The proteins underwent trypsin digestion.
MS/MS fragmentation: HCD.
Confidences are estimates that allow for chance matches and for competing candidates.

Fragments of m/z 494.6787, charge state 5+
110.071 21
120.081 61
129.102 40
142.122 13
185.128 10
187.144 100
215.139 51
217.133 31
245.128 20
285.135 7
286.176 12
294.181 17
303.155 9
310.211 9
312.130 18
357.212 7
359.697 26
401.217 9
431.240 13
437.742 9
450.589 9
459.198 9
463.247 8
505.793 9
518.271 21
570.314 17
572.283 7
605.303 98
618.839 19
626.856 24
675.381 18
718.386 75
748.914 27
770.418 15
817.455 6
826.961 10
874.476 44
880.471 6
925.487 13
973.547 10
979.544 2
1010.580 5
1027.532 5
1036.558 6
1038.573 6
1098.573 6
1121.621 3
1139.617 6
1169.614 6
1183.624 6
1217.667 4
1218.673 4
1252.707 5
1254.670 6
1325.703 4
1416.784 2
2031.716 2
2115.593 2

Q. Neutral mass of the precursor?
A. With 1.00728 as the proton mass, (m/z − 1.00728) × 5 = 2468.357 Da.

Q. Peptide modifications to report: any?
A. None to report.

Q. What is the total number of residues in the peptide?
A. 22 residues long.

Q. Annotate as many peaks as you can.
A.
294.181  y2
431.240  y3
518.271  y4
605.303  y5
303.155  y5++
718.386  y6
359.697  y6++
817.455  y7
874.476  y8
437.742  y8++
973.547  y9
1217.667  y11
215.139  b2
1010.580  b9
505.793  b9++
1252.707  b11
626.856  b11++
675.381  b12++
450.589  b12+++
748.914  b13++
826.961  b15++
129.102  y1-H2O
310.211  b3-H2O
187.144  a2
185.128  int. LA
217.133  int. PF-CO
245.128  int. PF
285.135  int. HF
286.176  int. TLA
312.130  int. SSH
357.212  int. TLAA
401.217  int. PFVG
459.198  int. SSHF
110.071  imm(H)
120.081  imm(F)
1218.673  y11 isotope

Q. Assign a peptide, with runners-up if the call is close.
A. ITLAAFKQHLEPFVGVLSSHFK (confidence 0.98)